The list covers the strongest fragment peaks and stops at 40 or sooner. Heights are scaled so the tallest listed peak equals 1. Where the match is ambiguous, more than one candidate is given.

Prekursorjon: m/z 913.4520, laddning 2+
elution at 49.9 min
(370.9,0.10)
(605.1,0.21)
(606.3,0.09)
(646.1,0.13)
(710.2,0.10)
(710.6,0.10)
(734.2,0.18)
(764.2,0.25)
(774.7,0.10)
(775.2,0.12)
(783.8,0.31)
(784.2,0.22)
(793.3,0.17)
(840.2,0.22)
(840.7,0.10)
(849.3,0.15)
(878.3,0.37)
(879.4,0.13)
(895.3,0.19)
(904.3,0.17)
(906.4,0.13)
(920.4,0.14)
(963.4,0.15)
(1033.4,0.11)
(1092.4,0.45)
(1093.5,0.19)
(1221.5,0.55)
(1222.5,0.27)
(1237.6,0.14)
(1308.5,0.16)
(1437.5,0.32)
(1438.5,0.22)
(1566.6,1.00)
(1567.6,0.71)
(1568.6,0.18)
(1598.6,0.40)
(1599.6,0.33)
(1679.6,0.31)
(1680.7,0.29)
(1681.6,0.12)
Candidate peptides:
1. ARPTYGFLGEESEEIK 99%
Modified residues: none
Share of listed intensity explained: 82%
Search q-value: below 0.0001
Neutral mass: 1824.889 Da
Residues the ladder does not order: A1-R2, P3-Y5
Labelled peaks:
(370.9,0.10) "?"
(605.1,0.21) "y5"
(606.3,0.09) "y5 iso1"
(646.1,0.13) "b6"
(710.2,0.10) "?"
(710.6,0.10) "?"
(734.2,0.18) "y6"
(764.2,0.25) "?"
(774.7,0.10) "?"
(775.2,0.12) "b7-H2O"
(783.8,0.31) "b14++"
(784.2,0.22) "?"
(793.3,0.17) "b7"
(840.2,0.22) "b15++"
(840.7,0.10) "?"
(849.3,0.15) "?"
(878.3,0.37) "y15++ or a8"
(879.4,0.13) "?"
(895.3,0.19) "?"
(904.3,0.17) "precursor-H2O++"
(906.4,0.13) "b8"
(920.4,0.14) "y8"
(963.4,0.15) "b9"
(1033.4,0.11) "y9"
(1092.4,0.45) "b10"
(1093.5,0.19) "b10 iso1"
(1221.5,0.55) "b11"
(1222.5,0.27) "b11 iso1"
(1237.6,0.14) "y11"
(1308.5,0.16) "b12"
(1437.5,0.32) "b13"
(1438.5,0.22) "b13 iso1"
(1566.6,1.00) "b14"
(1567.6,0.71) "b14 iso1"
(1568.6,0.18) "?"
(1598.6,0.40) "y14"
(1599.6,0.33) "y14 iso1"
(1679.6,0.31) "b15"
(1680.7,0.29) "b15 iso1"
(1681.6,0.12) "?"

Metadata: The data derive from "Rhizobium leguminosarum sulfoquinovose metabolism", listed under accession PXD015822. The material is from Rhizobium cf. leguminosarum. Conditions of this sample: material: whole cell lysate; treatment: sulfoquinovose. The peptides come from proteins digested with trypsin. The mass spectrometer used was LTQ Orbitrap Elite, with CID as the fragmentation method. Expect fragment mass errors of up to 0.5 m/z.